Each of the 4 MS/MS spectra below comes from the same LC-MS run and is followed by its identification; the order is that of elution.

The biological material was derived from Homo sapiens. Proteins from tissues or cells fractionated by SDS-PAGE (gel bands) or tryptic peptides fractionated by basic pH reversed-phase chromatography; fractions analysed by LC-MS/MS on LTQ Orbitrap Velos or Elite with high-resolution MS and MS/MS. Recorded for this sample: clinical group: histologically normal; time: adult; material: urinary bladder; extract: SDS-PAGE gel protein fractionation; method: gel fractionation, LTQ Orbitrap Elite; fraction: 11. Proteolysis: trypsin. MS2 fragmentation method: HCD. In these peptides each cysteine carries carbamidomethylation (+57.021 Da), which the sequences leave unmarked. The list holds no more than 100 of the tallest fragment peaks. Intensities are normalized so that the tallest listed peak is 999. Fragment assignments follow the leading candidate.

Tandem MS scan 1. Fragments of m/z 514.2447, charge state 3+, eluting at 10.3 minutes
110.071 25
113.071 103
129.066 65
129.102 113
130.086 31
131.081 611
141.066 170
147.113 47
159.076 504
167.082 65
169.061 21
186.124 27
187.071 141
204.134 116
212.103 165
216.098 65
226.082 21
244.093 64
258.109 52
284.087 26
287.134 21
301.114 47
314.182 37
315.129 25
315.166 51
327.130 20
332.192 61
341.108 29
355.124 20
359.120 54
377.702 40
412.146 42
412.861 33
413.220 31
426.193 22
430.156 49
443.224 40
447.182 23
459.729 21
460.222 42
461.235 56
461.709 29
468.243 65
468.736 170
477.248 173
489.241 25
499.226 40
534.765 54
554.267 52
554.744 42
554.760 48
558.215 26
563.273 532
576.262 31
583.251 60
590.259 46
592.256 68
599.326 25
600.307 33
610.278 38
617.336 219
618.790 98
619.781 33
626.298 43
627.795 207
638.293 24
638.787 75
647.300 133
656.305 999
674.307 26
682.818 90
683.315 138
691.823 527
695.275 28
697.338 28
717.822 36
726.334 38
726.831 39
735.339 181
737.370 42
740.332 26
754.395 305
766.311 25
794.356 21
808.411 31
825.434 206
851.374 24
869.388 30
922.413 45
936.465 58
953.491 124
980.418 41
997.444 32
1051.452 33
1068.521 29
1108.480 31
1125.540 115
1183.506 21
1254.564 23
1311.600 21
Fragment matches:
656.305: y12 2+
131.081: a2
563.273: y10 2+
691.823: y13 2+
159.076: b2
754.395: y6
617.336: y5
627.795: y11 2+
825.434: y7
735.339: y14 2+
477.248: y8 2+
468.736: y8-NH3 2+
141.066: b2-H2O
212.103: b3-H2O
187.071: internal GE
683.315: y13-NH3 2+
647.300: y12-H2O 2+
953.491: y8
204.134: y2
1125.540: y10
129.102: y1-H2O
618.790: y11-H2O 2+
682.818: y13-H2O 2+
216.098: internal SAG
468.243: y8-H2O 2+
129.066: internal AG
244.093: internal DQ
332.192: y3
936.465: y8-NH3
461.235: y4
534.765: y9 2+
359.120: internal GEGD
258.109: internal EQ
554.267: y10-H2O 2+
315.166: y3-NH3
430.156: internal EGDQ
554.760: y10-NH3 2+
301.114: internal GDQ
147.113: y1
737.370: y6-NH3
443.224: y4-H2O
377.702: y6 2+
726.831: y14-NH3 2+
726.334: y14-H2O 2+
314.182: y3-H2O
600.307: y5-NH3
130.086: y1-NH3
808.411: y7-NH3
413.220: y7 2+
1068.521: y9
186.124: y2-H2O
315.129: internal DQA
599.326: y5-H2O
110.071: imm(H)
287.134: b4
169.061: internal GE-H2O
1311.600: y12
Suggested sequence: ASAGEGDQAHREQGK 0.90
Intensity explained: 83%

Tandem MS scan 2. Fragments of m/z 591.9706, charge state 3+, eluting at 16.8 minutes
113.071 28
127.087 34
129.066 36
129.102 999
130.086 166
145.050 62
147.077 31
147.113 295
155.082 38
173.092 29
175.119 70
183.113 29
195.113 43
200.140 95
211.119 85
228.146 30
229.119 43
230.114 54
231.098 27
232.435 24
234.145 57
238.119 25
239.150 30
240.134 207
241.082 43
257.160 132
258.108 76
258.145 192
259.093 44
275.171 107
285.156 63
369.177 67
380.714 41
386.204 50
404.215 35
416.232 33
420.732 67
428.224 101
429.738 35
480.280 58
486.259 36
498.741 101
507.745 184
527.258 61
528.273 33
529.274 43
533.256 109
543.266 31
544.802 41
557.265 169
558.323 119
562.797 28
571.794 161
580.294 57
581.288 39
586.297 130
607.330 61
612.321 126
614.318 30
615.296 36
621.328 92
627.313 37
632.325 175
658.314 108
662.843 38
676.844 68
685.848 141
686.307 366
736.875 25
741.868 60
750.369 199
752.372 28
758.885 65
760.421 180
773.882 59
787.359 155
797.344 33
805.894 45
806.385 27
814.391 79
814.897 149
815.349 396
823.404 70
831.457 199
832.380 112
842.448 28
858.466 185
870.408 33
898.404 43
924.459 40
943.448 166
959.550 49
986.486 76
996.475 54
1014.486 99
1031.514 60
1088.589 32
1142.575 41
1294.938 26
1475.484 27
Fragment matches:
129.102: y1-H2O
815.349: b7
686.307: b6
147.113: y1
750.369: b13 2+
831.457: y7
258.145: y2-NH3
507.745: b9 2+
760.421: y6
632.325: y5
557.265: b5
943.448: b8
130.086: y1-NH3
571.794: b10 2+
787.359: a7
814.897: b14 2+ isotope
685.848: b12 2+
257.160: y2-H2O
586.297: p-NH3 3+
612.321: b11-H2O 2+
533.256: y4
658.314: a6
275.171: y2
498.741: b9-H2O 2+
428.224: b4
1014.486: b9
200.140: internal KA
621.328: b11 2+
211.119: b2-NH3
814.391: b14 2+
986.486: a9
258.108: internal EQ
676.844: b12-H2O 2+
773.882: y13 2+
480.280: y8 2+
996.475: b9-H2O
230.114: internal EQ-CO
386.204: y3-H2O
959.550: y8
805.894: b14-NH3 2+
259.093: internal EE
241.082: internal EE-H2O
229.119: internal VE
529.274: a5
1142.575: b10
544.802: y9 2+
380.714: y6 2+
615.296: y5-NH3
486.259: internal KVEE
404.215: y3
416.232: y7 2+
797.344: b7-H2O
1088.589: y9
614.318: y5-H2O
228.146: b2
231.098: internal EE-CO
Suggested sequence: ARAEEEEKAKVEEQK 0.99
Intensity explained: 75%

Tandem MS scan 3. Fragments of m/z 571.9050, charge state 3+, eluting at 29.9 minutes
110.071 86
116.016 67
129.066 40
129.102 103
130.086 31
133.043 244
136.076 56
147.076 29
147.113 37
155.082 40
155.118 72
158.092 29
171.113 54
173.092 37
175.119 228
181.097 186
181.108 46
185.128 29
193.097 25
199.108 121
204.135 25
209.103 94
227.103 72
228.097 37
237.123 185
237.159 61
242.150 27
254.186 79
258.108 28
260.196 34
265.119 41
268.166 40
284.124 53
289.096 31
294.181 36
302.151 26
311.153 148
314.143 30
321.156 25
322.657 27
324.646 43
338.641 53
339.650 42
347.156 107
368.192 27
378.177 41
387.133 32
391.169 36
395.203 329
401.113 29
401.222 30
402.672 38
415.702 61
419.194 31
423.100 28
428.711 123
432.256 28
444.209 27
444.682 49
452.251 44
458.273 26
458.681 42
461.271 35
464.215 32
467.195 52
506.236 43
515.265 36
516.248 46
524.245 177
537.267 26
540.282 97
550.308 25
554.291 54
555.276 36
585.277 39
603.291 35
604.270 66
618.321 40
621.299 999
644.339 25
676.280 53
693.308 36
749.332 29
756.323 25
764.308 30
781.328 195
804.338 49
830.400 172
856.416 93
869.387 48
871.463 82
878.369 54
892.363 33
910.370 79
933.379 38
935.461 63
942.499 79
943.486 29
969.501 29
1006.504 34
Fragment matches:
621.299: y5
395.203: y3
133.043: imm(C(cam))
175.119: y1
781.328: y6
524.245: y4
311.153: y5 2+
199.108: internal PE-CO
910.370: y7
227.103: internal PE
604.270: y5-NH3
136.076: imm(Y)
338.641: b5 2+
284.124: internal PEG
676.280: b5
467.195: b7 2+
804.338: b6
516.248: b4
506.236: y4-H2O
458.681: b7-NH3 2+
378.177: y3-NH3
933.379: b7
402.672: b6 2+
391.169: y6 2+
603.291: y5-H2O
892.363: y7-H2O
387.133: internal ECP
289.096: internal CQ
401.222: b3
764.308: y6-NH3
158.092: y1-NH3
258.108: internal QE
302.151: y5-H2O 2+
321.156: y2-NH3
Suggested sequence: (ac)-VKMDCQECPEGYR 0.99
Intensity explained: 51%

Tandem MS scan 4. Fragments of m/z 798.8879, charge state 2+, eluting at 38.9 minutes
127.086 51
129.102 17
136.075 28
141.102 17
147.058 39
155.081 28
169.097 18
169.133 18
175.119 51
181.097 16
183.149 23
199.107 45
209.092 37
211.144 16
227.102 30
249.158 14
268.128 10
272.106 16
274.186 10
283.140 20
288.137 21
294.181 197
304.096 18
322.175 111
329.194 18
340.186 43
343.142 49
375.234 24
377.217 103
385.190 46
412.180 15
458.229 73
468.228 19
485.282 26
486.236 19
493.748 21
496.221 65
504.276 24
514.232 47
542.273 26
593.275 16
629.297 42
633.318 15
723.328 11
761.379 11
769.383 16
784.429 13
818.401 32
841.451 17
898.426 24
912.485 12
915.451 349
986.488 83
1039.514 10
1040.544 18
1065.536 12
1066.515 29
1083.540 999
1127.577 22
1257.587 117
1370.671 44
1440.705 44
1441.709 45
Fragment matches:
1083.540: y10
915.451: y8
986.488: y9
458.229: y8 2+
496.221: b4-H2O
175.119: y1
127.086: internal PG-CO
514.232: b4
818.401: y7
1066.515: y10-NH3
155.081: internal PG
542.273: y10 2+
898.426: y8-NH3
504.276: y4
375.234: y3
183.149: internal PI-CO
493.748: y9 2+
283.140: internal PGQ
486.236: a4
169.097: internal PA
141.102: internal PA-CO
211.144: internal PI
593.275: b5-H2O
412.180: internal PGQE
633.318: y5
1065.536: y10-H2O
761.379: y6
274.186: y2
Suggested sequence: (carb)-EPIMPAPGQEETVR 0.99
Intensity explained: 61%